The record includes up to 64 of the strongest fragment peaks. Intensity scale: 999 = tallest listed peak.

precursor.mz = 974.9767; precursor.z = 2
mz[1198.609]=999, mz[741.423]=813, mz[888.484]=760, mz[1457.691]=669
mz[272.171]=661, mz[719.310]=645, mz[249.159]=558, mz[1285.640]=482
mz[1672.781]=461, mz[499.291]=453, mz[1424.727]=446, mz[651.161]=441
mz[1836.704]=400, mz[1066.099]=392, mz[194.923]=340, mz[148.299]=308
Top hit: LYSQDGSFYFLELNPR (near certain)
Molecular formula: C91H129N21O27
Monoisotopic mass: 1947.9367 Da
Bonds covered: 8 of 15
Protein's organism: Homo sapiens
Termini: one end was not made by the enzyme
Marked peaks: a2 at 249.159; y2 at 272.171; y4 at 499.291; y6 at 741.423; y7 at 888.484; y9 at 1198.609; y10 at 1285.640; y12 at 1457.691; y14 at 1672.781

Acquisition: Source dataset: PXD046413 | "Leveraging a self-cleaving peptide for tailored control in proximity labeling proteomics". The material is from Homo sapiens. Conditions of this sample: material: cells; extract: streptavidin pull-down of biotinylated proteins. The proteins were cleaved with trypsin. Measurements were performed with Q Exactive HF as the instrument. Fragment m/z values are singly charged equivalents where a charge could be assigned, and as recorded otherwise.